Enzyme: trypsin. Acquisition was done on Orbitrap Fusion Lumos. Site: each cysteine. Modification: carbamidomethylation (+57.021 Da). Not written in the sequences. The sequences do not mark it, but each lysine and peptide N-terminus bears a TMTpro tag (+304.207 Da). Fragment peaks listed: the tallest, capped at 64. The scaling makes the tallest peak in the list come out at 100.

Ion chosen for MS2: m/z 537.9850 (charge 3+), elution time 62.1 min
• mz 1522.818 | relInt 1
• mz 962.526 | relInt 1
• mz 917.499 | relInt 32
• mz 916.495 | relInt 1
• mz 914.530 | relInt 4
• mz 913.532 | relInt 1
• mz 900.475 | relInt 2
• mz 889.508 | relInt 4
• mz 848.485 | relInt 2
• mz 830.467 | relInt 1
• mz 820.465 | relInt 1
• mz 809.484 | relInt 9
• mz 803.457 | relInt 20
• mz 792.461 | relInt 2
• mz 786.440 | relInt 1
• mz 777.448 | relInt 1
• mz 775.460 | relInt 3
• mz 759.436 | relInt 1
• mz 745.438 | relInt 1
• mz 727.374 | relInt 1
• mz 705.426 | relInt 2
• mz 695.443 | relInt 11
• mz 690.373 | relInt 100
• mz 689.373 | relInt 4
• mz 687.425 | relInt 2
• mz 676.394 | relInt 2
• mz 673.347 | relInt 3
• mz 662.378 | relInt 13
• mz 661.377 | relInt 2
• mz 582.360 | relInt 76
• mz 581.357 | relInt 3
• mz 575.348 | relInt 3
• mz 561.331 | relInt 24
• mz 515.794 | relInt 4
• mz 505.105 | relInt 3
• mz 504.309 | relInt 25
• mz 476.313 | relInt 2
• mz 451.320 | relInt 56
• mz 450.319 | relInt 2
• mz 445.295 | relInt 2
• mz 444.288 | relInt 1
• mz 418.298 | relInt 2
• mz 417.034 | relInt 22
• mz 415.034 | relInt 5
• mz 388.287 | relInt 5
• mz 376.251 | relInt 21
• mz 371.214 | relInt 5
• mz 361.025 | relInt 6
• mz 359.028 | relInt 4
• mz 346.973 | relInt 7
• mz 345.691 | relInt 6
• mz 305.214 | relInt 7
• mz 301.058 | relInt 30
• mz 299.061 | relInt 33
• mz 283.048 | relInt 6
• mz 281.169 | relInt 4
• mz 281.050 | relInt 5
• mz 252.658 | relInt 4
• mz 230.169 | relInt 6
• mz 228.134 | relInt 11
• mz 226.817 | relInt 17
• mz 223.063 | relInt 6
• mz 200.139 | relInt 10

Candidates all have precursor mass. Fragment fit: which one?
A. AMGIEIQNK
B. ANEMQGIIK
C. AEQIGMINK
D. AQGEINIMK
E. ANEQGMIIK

Answer: D
Tally of matched b and y ions: 2 for A, 2 for B, 4 for C, 10 for D and 2 for E.

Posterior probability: 0.99
Peak labels: {"b4": 690.37, "y2": 582.36, "y1": 451.32, "b6": 917.50, "b2": 504.31, "b3": 561.33, "b1": 376.25, "b5": 803.46, "a4": 662.38, "y3": 695.44, "internal IN": 228.13, "internal IN-CO": 200.14, "y4": 809.48, "cleaved tag": 305.21, "a6": 889.51, "a5": 775.46, "b4-NH3": 673.35, "b6-NH3": 900.48, "a2": 476.31, "y4-NH3": 792.46}